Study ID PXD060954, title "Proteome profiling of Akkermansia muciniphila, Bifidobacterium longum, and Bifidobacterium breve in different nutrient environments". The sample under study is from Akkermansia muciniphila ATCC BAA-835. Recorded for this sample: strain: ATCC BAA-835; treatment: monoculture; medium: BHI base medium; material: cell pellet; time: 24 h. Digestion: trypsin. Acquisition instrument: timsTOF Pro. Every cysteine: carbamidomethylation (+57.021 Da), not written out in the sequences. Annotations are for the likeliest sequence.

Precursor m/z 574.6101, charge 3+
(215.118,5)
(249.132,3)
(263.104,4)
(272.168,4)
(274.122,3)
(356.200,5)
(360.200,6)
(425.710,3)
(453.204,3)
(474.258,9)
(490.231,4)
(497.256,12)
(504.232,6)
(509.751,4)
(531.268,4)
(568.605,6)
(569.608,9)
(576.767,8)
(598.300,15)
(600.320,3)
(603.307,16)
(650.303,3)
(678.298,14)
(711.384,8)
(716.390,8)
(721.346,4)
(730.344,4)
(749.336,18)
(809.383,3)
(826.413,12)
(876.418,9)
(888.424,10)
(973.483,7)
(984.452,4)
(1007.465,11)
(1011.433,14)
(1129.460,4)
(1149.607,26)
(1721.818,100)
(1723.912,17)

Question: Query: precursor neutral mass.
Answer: Neutral mass: 1720.808 Da; formula: (m/z − 1.00728) × 3.

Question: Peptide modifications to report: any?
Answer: None.

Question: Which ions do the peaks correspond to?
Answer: 249.132 -> y4++ | 356.200 -> y6++ | 360.200 -> y3 | 490.231 -> b4 | 497.256 -> y4 | 568.605 -> parent-H2O+++ | 598.300 -> y5 | 650.303 -> a6 | 678.298 -> b6 | 711.384 -> y6 | 721.346 -> a7 | 749.336 -> b7 | 809.383 -> y7-NH3 | 826.413 -> y7 | 973.483 -> y8 | 1011.433 -> b9 | 1721.818 -> parent

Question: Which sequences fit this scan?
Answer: REFGMGAFDLTHQGR
Match confidence: 99%
Probably co-isolated: AAMCLEELGR (2+), giving 274.122 -> b3 | 603.307 -> y5 | 716.390 -> y6 | 876.418 -> y7 | 1007.465 -> y8